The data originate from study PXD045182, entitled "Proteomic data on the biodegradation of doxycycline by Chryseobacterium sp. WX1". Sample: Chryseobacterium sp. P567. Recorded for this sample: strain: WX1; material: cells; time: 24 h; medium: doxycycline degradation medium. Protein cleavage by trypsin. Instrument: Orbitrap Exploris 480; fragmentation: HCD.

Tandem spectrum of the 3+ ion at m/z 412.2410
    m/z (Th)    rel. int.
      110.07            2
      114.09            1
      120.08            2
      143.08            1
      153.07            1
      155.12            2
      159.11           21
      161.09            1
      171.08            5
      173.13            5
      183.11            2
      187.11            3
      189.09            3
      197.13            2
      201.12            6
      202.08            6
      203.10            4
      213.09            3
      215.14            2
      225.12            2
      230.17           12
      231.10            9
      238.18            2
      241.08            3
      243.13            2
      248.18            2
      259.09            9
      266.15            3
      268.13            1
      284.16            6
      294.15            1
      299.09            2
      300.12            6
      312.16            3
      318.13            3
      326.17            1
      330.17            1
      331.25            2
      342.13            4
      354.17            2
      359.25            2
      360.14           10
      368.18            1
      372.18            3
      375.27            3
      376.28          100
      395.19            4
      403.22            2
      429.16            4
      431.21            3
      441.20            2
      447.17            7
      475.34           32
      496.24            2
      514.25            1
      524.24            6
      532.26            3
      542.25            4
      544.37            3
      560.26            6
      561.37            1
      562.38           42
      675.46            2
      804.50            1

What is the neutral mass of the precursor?
1233.701 Da, the result of (m/z minus 1.00728) times 3.

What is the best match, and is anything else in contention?
LSTEEISVK[+229.1629]
Estimated probability: 99%
Next best: none in contention

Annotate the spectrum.
376.28 y(1) | 562.38 y(3) | 475.34 y(2) | 159.11 int. SV-CO | 230.17 cleaved tag | 360.14 int. TEE | 231.10 int. TE | 259.09 int. EE | 447.17 int. STEE | 560.26 b(5) | 284.16 b(3)-H2O | 201.12 b(2) | 300.12 int. STE-H2O | 173.13 a(2) | 171.08 int. ST-H2O | 203.10 int. TE-CO | 542.25 b(5)-H2O | 342.13 int. TEE-H2O | 213.09 int. TE-H2O | 312.16 int. EIS-H2O | 431.21 b(4) | 544.37 y(3)-H2O | 241.08 int. EE-H2O | 318.13 int. STE | 189.09 int. ST | 187.11 int. SV | 532.26 a(5) | 372.18 int. EEI | 675.46 y(4) | 215.14 int. EI-CO | 183.11 b(2)-H2O | 238.18 y(2) 2+ | 354.17 int. EEI-H2O | 243.13 int. EI | 359.25 y(1)-NH3 | 225.12 int. EI-H2O | 403.22 a(4) | 161.09 int. ST-CO | 804.50 y(5) | 330.17 int. EIS

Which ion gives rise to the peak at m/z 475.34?
At m/z 475.34: y(2), corresponding to the last 2 residues (VK), charge 1+.

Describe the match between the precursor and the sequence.
The error is -0.6 ppm, given a calculated m/z of 412.2413.

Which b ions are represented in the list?
b2, b4 and b5.